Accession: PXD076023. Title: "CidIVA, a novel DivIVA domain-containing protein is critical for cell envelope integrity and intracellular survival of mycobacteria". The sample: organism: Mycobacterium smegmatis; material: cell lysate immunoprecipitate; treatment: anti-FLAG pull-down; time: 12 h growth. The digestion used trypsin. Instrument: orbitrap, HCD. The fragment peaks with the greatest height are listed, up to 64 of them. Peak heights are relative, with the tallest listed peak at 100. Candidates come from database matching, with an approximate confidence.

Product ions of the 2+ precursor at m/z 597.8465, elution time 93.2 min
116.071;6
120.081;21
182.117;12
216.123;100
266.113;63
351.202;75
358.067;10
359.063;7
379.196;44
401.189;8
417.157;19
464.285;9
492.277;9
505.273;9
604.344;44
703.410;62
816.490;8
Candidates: {"(pyro)-QGPLLVVTATGR": "90%"}
Formula: C53H91N15O16
Cleavages seen: 5 of 11
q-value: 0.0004
Neutral mass: 1193.678 Da
Order not shown by the fragments: Q1-P3, T8-R12
Ions assigned: 351.20 a4 | 266.11 b3 | 703.41 y7 | 379.20 b4 | 604.34 y6 | 505.27 y5 | 464.29 a5 | 492.28 b5 | 816.49 y8